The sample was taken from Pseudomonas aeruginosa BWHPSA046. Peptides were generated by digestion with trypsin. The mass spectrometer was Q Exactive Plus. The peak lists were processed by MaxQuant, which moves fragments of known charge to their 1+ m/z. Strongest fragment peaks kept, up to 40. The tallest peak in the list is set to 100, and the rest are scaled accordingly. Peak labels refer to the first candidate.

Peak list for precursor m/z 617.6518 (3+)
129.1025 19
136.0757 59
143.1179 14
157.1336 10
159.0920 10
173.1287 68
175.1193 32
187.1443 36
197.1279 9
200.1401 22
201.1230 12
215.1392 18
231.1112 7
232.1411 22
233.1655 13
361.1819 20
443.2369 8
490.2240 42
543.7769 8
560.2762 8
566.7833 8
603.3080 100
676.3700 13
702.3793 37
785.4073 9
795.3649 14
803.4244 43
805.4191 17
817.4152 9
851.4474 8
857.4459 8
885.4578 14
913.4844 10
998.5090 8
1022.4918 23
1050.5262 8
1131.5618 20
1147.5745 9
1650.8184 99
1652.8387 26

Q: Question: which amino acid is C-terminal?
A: R, that is, arginine.

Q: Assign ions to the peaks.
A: y1 +R = 175.1193, y2 +G = 232.1411, y3 +E = 361.1819, y4 +E = 490.2240, y5 +L = 603.3080, y6 +V = 702.3793, y7 +T = 803.4244, y14 = 1650.8184, b2 +TV = 201.1230, b8 = 885.4578, b8^2 = 443.2369, y7-H2O = 785.4073, b10-H2O = 1131.5618, a2 = 173.1287, immonium Y = 136.0757, immonium W = 159.0920

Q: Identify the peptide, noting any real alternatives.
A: TVSRPWGTYTVLEEGR, near certain, 99%

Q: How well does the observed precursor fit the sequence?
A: The expected m/z is 617.6514, making the error +0.7 ppm.

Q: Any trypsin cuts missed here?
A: No site was missed.